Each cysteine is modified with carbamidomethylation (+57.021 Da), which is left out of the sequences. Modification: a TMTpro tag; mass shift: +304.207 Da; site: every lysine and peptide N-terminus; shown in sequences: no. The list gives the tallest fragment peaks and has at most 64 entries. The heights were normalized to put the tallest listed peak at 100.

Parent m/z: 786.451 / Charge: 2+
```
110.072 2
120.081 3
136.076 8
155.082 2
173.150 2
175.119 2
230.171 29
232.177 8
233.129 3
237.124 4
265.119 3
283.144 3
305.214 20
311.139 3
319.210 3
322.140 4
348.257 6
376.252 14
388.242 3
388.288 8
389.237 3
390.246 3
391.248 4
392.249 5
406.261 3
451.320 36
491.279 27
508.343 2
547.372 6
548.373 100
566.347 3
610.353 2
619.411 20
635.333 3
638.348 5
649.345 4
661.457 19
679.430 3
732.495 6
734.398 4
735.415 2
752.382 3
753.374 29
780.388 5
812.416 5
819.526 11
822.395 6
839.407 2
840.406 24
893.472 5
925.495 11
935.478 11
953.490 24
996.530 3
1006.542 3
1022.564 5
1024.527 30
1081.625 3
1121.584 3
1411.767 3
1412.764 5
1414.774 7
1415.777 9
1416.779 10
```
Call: ADFDSLAPK
Reliability: confident, 99%
Runners-up: none in contention
Modifications: only the fixed ones
Explained intensity: 65%
Bond coverage: 8 of 8
Identified fragments: 120.081 -> Imm-F, 305.214 -> tag ion, 348.257 -> a1, 376.252 -> b1, 451.320 -> y1, 491.279 -> b2, 548.373 -> y2, 610.353 -> a3, 619.411 -> y3, 638.348 -> b3, 732.495 -> y4, 753.374 -> b4, 812.416 -> a5, 819.526 -> y5, 822.395 -> b5-H2O, 840.406 -> b5, 925.495 -> a6, 935.478 -> b6-H2O, 953.490 -> b6, 996.530 -> a7, 1024.527 -> b7, 1081.625 -> y7, 1121.584 -> b8

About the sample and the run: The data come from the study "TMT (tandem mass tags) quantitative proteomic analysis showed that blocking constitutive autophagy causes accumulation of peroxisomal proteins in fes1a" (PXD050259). The sample under study is from Arabidopsis thaliana. Recorded for this sample: material: seedlings; medium: MS solid medium. The digesting enzyme was trypsin. Acquisition details: instrument Q Exactive HF, fragmentation HCD.